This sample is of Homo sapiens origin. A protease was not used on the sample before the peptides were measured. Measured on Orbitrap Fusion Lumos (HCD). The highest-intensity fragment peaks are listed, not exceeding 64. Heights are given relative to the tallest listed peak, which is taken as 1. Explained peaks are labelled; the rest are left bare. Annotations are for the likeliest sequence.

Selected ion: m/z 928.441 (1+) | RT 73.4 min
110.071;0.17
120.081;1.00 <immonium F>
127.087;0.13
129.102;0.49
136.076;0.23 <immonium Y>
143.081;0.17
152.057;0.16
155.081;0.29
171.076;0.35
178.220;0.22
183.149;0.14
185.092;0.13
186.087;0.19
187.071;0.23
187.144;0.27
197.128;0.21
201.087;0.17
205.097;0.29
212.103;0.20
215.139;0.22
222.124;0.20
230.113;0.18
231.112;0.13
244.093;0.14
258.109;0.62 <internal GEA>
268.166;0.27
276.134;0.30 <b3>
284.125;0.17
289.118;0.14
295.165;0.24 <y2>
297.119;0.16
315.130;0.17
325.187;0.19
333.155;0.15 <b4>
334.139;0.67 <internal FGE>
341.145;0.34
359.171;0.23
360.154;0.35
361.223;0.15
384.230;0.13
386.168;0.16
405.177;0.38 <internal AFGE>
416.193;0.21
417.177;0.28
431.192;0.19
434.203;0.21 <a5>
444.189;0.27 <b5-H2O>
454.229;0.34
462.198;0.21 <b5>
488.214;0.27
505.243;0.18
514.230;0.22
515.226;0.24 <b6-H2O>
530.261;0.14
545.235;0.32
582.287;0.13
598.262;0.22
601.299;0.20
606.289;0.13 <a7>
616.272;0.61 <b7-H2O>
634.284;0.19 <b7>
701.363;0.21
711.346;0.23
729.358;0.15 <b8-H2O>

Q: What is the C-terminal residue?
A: Y, tyrosine.

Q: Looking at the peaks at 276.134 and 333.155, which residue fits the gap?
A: It works out to 57.021, which fits glycine (G) (residue mass 57.021).

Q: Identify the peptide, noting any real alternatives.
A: GAFGEATLY [0.99]

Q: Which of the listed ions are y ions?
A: y2.

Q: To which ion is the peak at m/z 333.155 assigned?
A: m/z 333.155, ion b4, the first 4 residues (GAFG), charge 1+.

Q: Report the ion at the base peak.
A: m/z: 120.081 | Ion: immonium F | Description: the immonium ion of phenylalanine